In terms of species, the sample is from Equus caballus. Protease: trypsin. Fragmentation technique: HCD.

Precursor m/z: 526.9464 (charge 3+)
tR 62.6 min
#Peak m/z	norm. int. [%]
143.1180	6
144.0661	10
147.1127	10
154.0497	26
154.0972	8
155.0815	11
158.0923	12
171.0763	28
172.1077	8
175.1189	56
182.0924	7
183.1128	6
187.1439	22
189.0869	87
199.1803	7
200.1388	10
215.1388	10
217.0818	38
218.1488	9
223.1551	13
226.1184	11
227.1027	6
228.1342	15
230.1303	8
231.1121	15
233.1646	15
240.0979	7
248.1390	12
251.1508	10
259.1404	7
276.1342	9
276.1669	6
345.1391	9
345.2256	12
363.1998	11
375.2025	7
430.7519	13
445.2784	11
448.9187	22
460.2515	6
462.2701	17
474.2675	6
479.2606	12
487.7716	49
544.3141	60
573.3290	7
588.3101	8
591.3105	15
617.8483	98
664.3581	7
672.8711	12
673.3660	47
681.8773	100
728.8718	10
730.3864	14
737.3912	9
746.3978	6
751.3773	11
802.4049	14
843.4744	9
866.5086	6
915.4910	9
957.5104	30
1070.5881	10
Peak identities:
mz,ion
175.1189,y(1)
276.1669,y(2)
363.1998,y(3)
462.2701,y(4)
591.3105,y(5)
430.7519,y(7)(2+)
487.7716,y(8)(2+)
544.3141,y(9)(2+)
617.8483,y(10)(2+)
681.8773,y(11)(2+)
746.3978,y(12)(2+)
217.0818,b(2)
345.1391,b(3)
158.0923,y(1)-17
259.1404,y(2)-17
730.3864,y(6)-17
843.4744,y(7)-17
957.5104,y(8)-17
479.2606,y(8)-17(2+)
1070.5881,y(9)-17
672.8711,y(11)-18(2+)
673.3660,y(11)-17(2+)
737.3912,y(12)-18(2+)
189.0869,a(2)
200.1388,internal IN-28
228.1342,internal IN
248.1390,internal QF-28
276.1342,internal QF
375.2025,internal FIN
Proposed sequence: SEQFINLREVSTR (firm)
Mods: none
Molecular formula: C67H111N21O23
Monoisotopic mass: 1577.8162 Da
Intensity explained: 67%
Backbone bonds with an ion: 11 of 12
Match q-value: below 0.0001
Species: Equus caballus